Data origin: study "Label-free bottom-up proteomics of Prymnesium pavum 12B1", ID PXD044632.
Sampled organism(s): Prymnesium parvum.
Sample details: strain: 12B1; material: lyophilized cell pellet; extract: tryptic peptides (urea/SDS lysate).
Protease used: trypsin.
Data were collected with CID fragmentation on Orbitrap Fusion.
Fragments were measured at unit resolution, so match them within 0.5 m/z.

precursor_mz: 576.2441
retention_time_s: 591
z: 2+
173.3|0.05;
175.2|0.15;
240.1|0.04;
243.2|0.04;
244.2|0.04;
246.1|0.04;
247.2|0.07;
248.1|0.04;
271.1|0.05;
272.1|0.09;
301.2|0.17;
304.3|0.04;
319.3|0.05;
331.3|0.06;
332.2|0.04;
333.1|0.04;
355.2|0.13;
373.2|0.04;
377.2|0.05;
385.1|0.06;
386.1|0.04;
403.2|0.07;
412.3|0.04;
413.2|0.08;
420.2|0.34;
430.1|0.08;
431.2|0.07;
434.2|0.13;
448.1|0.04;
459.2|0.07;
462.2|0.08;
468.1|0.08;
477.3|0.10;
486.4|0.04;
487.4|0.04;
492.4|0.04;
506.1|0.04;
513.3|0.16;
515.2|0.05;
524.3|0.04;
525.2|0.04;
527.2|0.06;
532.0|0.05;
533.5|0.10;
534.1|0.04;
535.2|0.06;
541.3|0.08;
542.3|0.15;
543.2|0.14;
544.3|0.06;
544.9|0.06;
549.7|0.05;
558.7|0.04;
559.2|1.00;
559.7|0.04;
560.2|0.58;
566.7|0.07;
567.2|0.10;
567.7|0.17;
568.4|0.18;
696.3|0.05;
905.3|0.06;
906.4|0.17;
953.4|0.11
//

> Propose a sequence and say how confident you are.
1. VM[+15.9949]GDSSPEADK - 0.95

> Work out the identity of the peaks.
559.2 y_5; 542.3 y_5-NH3; 567.2 precursor-H2O++; 462.2 y_4; 541.3 y_5-H2O; 247.2 b_2; 905.3 y_9; 506.1 b_5; 304.3 b_3

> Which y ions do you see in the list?
y4, y5 and y9.

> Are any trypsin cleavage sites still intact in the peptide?
No site was missed.